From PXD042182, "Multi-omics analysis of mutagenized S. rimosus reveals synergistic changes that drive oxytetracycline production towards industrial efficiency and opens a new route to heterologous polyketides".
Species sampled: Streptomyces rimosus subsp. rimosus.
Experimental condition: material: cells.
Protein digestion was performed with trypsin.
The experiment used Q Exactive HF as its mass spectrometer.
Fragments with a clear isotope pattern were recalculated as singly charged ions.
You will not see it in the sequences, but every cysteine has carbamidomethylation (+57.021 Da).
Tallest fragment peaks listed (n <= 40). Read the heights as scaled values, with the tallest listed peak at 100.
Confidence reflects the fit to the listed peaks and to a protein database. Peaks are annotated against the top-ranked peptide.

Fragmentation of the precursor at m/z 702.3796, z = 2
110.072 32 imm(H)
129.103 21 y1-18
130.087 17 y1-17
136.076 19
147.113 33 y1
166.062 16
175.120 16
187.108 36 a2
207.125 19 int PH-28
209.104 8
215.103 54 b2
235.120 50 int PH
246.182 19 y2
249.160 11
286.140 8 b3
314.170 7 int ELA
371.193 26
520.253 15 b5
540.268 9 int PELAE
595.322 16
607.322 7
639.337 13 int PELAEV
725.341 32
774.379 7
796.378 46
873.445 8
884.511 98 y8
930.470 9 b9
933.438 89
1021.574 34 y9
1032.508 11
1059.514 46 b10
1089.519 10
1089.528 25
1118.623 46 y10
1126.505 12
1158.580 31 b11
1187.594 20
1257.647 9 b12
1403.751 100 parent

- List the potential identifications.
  {"DVAPHPELAEVVK": "99%"}